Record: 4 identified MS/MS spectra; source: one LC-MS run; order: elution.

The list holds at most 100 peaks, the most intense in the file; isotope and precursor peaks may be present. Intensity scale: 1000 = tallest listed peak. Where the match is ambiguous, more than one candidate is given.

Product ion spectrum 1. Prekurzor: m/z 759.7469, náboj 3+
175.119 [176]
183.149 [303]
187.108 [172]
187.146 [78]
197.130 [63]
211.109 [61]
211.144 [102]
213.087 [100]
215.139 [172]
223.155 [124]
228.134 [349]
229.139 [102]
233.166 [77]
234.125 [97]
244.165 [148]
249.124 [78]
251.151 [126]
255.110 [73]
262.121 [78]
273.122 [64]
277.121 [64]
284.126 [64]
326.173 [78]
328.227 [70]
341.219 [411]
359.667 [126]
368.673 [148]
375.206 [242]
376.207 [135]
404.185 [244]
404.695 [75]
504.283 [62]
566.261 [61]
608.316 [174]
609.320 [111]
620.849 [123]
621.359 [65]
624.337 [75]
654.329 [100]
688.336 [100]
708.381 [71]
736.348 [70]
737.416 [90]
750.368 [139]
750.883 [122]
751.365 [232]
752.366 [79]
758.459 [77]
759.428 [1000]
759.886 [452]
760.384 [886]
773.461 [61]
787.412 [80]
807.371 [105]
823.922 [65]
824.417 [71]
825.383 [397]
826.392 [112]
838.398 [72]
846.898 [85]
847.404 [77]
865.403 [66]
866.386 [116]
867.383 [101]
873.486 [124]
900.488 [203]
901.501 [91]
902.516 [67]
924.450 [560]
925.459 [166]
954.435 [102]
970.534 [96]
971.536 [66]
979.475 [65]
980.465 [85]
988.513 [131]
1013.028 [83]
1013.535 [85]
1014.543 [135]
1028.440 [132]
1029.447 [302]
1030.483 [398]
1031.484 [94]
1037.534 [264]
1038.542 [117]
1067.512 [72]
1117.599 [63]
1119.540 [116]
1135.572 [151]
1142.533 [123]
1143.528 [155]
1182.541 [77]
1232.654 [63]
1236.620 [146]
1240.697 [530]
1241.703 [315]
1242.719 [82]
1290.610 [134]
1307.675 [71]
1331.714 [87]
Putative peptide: HNSINSTAVIPIGAEGVLYPPK
Confidence: secure
Formula: C103H165N27O31; Intensity explained: 26%; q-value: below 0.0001
Annotated peaks:
924.450,b9+
1240.697,y12+
341.219,y3+
825.383,b8+
1241.703,y12+ iso1
1037.534,b10+
404.185,b8-H2O++
925.459,b9+ iso1
368.673,b7-H2O++
244.165,y2+
620.849,y12++
1038.542,b10+ iso1
826.392,b8+ iso1
807.371,b8-H2O+
624.337,b12++
736.348,b7-H2O+
902.516,y8+
504.283,y4+
566.261,b5+
773.461,y7+

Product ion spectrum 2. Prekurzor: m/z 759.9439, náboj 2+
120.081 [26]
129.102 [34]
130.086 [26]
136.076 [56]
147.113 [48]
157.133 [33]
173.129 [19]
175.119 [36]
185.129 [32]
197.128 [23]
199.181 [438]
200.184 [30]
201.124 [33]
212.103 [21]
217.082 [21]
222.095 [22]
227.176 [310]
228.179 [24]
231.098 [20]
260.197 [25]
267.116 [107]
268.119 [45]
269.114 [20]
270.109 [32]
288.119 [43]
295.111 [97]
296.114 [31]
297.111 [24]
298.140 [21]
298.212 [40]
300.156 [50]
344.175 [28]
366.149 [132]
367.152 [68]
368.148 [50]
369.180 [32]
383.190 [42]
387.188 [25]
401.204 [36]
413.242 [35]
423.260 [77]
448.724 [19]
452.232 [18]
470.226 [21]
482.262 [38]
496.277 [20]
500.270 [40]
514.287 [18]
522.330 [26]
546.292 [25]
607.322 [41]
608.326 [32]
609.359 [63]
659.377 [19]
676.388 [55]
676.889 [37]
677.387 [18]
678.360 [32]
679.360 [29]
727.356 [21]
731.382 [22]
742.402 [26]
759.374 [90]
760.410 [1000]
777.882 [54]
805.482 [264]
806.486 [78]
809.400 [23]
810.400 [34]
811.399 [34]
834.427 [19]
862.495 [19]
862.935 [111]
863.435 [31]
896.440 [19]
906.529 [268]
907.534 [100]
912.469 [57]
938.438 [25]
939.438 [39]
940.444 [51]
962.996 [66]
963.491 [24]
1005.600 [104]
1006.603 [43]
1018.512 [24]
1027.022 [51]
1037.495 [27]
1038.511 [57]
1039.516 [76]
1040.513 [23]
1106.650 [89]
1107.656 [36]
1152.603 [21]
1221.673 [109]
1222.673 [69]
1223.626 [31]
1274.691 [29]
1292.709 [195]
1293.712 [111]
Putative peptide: ILADTVTPVSVYLK
Confidence: secure
Formula: C71H119N15O21; Intensity explained: 49%; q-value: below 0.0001
Annotated peaks:
199.181,a2+
227.176,b2+
906.529,y8+
805.482,y7+
1292.709,y12+
1293.712,y12+ iso1
1221.673,y11+
1005.600,y9+
907.534,y8+ iso1
1106.650,y10+
806.486,y7+ iso1
423.260,y3+
1222.673,y11+ iso1
609.359,y5+
136.076,immonium Y
300.156,internal LAD
147.113,y1+
1006.603,y9+ iso1
288.119,internal ADT
298.212,b3+
1107.656,y10+ iso1
401.204,internal LADT
413.242,b4+
129.102,y1-H2O+
201.124,internal TV
157.133,internal LA-CO
270.109,internal ADT-H2O
185.129,internal LA
200.184,a2+ iso1
1274.691,y12-H2O+
130.086,y1-NH3+
522.330,y4+
546.292,internal PVSVY
260.197,y2+
387.188,internal ADTV
228.179,b2+ iso1
197.128,internal PV
217.082,internal DT
496.277,b5-H2O+
173.129,internal TV-CO
659.377,internal PVSVYL
514.287,b5+
Probably co-isolated: MYAIVEMAGQQFK [z=2] - b2+ 295.111, b3+ 366.149, y5+ 607.322, y6+ 678.360, y7+ 809.400, y8+ 938.438

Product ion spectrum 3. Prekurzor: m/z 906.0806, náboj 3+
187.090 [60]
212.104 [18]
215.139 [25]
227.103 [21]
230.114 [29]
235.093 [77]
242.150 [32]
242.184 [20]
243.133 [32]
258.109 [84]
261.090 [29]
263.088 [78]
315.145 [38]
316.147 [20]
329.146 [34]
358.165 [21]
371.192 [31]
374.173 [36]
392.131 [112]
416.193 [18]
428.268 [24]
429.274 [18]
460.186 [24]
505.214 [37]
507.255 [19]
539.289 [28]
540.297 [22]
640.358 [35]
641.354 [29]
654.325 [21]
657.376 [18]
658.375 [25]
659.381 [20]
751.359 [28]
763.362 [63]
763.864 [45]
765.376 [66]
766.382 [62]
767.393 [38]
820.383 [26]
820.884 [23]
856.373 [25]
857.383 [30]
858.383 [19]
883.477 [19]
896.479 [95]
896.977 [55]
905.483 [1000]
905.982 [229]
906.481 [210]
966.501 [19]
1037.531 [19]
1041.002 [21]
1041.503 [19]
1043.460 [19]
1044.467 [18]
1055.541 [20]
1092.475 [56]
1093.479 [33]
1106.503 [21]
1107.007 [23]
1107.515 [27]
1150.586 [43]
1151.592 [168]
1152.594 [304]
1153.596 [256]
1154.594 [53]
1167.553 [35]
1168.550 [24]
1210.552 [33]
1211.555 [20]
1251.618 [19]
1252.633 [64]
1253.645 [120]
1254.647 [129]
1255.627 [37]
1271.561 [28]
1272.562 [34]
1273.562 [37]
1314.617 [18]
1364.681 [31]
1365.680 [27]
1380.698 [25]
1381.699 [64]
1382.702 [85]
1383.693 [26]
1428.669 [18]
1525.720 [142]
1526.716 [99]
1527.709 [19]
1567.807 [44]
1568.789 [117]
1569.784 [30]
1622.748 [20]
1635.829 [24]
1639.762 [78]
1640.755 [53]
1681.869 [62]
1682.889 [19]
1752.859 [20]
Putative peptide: MMELMADAAINPNFTQEEFEKEK
Confidence: secure
Formula: C117H182N28O40S3; Intensity explained: 21%; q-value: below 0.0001
Annotated peaks:
1525.720,y12+
392.131,b3+
1526.716,y12+ iso1
258.109,internal ADA
263.088,b2+
1639.762,y13+
235.093,a2+
763.362,y12++
1640.755,y13+ iso1
763.864,y12++ iso1
505.214,b4+
374.173,internal MEL
1167.553,y9+
329.146,internal ADAA
371.192,internal DAAI
820.383,y13++
1168.550,y9+ iso1
820.884,y13++ iso1
1041.002,y18++
1752.859,y14+
1622.748,y13-NH3+
1041.503,y18++ iso1
1527.709,y12+ iso2
1314.617,y10+
1428.669,y11+

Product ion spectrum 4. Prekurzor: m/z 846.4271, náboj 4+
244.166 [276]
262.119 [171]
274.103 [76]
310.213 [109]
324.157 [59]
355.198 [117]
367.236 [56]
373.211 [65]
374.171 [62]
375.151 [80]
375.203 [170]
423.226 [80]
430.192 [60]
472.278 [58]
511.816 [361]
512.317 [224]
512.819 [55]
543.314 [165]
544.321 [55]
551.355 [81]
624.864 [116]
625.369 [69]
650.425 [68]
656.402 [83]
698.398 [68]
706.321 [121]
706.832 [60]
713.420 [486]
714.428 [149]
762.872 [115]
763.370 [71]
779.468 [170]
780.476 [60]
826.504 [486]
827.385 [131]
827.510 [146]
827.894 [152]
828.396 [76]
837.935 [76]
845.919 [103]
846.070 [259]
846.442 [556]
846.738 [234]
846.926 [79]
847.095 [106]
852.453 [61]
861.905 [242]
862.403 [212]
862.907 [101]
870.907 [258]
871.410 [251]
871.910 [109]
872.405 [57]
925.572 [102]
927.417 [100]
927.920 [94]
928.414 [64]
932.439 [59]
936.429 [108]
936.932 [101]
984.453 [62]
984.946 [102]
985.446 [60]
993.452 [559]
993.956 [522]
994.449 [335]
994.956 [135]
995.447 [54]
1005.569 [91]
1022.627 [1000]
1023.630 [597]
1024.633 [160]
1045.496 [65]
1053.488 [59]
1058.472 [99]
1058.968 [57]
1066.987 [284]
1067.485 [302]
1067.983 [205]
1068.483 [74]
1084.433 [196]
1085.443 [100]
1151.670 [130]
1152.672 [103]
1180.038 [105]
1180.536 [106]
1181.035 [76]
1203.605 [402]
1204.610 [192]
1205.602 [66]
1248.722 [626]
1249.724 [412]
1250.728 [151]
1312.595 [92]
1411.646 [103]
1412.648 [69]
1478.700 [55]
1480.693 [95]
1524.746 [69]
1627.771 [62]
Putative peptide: TGDTMSDEKHPIVLESMDFPEPVIGIAVEPK selected as M+1
Confidence: probable
Formula: C149H237N35O50S2; Intensity explained: 62%
Annotated peaks:
1022.627,y10+
1248.722,y12+
1023.630,y10+ iso1
713.420,y7+
826.504,y8+
1249.724,y12+ iso1
511.816,y10++
244.166,y2+
870.907,b16++
871.410,b16++ iso1
861.905,b16-H2O++
512.317,y10++ iso1
862.403,b16-H2O++ iso1
1084.433,b10-H2O+
543.314,y5+
1024.633,y10+ iso2
827.894,b15++ iso1
1250.728,y12+ iso2
714.428,y7+ iso1
827.510,y8+ iso1
827.385,b15++
1151.670,y11+
706.321,b13++
355.198,y3-H2O+
624.864,y12++
762.872,b14++
871.910,b16++ iso2
310.213,internal PIV
936.429,b17++
1411.646,b13+
1152.672,y11+ iso1
984.946,b18-H2O++
925.572,y9+
862.907,b16-H2O++ iso2
936.932,b17++ iso1
1085.443,b10-H2O+ iso1
927.417,b17-H2O++
1058.472,b19-H2O++
927.920,b17-H2O++ iso1
1312.595,b12+
656.402,y6+
551.355,internal PVIGIA
375.151,b4+
423.226,internal PEPV
828.396,b15++ iso2
274.103,b3+
763.370,b14++ iso1
625.369,y12++ iso1
1412.648,b13+ iso1
1524.746,b14+
698.398,y13++
373.211,y3+
928.414,b17-H2O++ iso2
374.171,internal FPE
985.446,b18-H2O++ iso1
324.157,internal PEP
472.278,y4+
1058.968,b19-H2O++ iso1
872.405,b16++ iso3
367.236,internal PVIG
512.819,y10++ iso2
544.321,y5+ iso1

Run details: Sample organism: Maribacter sp. MAR_2009_72. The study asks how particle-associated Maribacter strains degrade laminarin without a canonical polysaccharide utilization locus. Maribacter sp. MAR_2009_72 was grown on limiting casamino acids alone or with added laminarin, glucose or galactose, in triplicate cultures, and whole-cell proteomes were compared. Sample conditions: strain: MAR_2009_72 (DSM 29384); material: cells; medium: HaHa_100V with 0.3 g/L casamino acids; treatment: galactose; dose: 2 g/L; time: harvest at OD600 0.25. Digested with trypsin. Run on Q Exactive HF, fragmented with HCD.